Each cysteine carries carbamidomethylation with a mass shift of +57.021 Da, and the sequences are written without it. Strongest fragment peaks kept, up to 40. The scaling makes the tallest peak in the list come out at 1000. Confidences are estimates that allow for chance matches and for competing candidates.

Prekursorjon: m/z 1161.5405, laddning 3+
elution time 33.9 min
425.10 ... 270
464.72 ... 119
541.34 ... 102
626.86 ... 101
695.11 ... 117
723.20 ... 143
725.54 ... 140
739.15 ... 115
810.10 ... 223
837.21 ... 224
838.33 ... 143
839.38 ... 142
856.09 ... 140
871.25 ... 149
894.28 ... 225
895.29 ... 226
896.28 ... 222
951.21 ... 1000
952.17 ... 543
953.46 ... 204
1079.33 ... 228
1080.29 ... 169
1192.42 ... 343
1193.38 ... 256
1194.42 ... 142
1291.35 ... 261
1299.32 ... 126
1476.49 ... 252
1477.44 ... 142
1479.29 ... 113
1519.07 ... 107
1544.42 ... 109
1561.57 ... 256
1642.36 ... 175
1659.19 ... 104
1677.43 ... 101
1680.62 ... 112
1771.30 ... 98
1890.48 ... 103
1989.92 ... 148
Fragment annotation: y3 425.10, a7 695.11, b7 723.20, b8 810.10, y7 837.21, y7+i 838.33, y8 894.28, y17-NH3(2+) or y17-H2O(2+) 895.29, y9 951.21, y9+i 952.17, y10 1079.33, y10+i 1080.29, y11 1192.42, y11+i 1193.38, b12 1299.32, y14 1476.49, b14-NH3 1544.42, b14 1561.57
Ranking:
* SIVNN(+0.98)GHSFNVEFDDSQDNAVLKGGPLSDSYR 70%
* SIVN(+0.98)NGHSFNVEFDDSQDNAVLKGGPLSDSYR 10%
Neutral mass: 3481.600 Da

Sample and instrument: Material from Mus musculus was analysed. Proteins were subjected to digestion with trypsin. The experiment used LTQ Orbitrap Velos as its mass spectrometer. Low-resolution MS/MS; allow 0.5 m/z on fragment masses.